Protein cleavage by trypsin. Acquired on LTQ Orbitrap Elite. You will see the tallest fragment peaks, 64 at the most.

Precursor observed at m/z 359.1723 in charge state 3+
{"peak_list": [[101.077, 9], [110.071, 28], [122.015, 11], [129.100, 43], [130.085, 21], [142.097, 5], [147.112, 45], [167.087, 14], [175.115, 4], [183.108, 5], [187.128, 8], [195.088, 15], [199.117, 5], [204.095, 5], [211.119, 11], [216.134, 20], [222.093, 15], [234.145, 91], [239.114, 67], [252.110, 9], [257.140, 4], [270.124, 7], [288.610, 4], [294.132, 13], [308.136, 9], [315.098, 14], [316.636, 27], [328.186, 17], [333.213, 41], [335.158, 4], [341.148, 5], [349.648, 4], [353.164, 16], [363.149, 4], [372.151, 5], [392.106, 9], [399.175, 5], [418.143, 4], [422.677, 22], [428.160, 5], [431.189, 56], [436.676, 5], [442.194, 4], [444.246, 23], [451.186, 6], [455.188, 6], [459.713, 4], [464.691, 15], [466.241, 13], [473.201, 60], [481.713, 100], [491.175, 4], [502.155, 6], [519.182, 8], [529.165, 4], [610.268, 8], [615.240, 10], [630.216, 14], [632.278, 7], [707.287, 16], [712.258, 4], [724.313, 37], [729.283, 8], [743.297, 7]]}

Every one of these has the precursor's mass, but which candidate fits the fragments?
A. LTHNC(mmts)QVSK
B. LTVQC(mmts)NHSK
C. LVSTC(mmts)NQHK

LTHNC(mmts)QVSK, candidate A.

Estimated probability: 99%
Fragment matches:
y8++	481.713
y2	234.145
int(TH)	239.114
y8-NH3++	473.201
y7++	431.189
y1	147.112
y3	333.213
y6	724.313
Imm-H	110.071
y4-NH3	444.246
y7-NH3++	422.677
y1-NH3	130.085
y2-H2O	216.134
p-H2O+++	353.164
y6-NH3	707.287
b4	466.241
int(TH-CO)	211.119
b5	615.240
int(HN)	252.110
int(NC(mmts)Q)	392.106
y5	610.268
b6	743.297
int(THNC(mmts))	502.155
b6++	372.151
int(HNC(mmts)Q)	529.165
b6-H2O++	363.149
int(NC(mmts)QV)	491.175